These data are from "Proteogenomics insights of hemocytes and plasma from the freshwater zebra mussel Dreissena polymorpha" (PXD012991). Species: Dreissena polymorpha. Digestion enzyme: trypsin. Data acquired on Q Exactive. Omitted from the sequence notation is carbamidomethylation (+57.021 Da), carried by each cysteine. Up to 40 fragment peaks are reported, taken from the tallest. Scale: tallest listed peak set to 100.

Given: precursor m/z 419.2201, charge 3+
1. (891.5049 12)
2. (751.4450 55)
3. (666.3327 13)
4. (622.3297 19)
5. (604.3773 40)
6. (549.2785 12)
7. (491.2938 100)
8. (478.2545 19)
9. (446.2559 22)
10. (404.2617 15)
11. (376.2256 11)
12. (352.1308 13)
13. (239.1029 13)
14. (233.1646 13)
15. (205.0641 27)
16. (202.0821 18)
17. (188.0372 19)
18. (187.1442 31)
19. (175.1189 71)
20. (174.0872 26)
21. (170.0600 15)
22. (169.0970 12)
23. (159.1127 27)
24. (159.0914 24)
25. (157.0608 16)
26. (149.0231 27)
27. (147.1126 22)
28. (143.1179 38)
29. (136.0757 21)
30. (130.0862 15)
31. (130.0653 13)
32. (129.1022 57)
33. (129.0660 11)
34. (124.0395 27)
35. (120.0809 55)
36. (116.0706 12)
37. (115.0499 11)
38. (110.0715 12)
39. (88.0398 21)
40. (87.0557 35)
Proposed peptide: NSVGM[Oxidation]FISTKR
Probability correct: 99%
Modified residues: oxidation on M5
Calculated mass: 1254.6391 Da
Share of listed intensity explained: 51%
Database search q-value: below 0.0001
Precursor neutral mass: 1254.638 Da
Order not fixed by the main ion series: N1-S2, G4-M5, T9-K10
Matched peaks:
| m/z | ion |
|---|---|
| 87.0557 | a1+ |
| 120.0809 | immonium F |
| 174.0872 | a2+ |
| 175.1189 | y1+ |
| 202.0821 | b2+ |
| 205.0641 | internal GM[Oxidation] |
| 352.1308 | internal GM[Oxidation]F |
| 376.2256 | y6++ |
| 404.2617 | y3+ |
| 446.2559 | y8-CH4SO++ |
| 478.2545 | y8++ |
| 491.2938 | y4+ |
| 604.3773 | y5+ |
| 751.4450 | y6+ |
| 891.5049 | y8-CH4SO+ |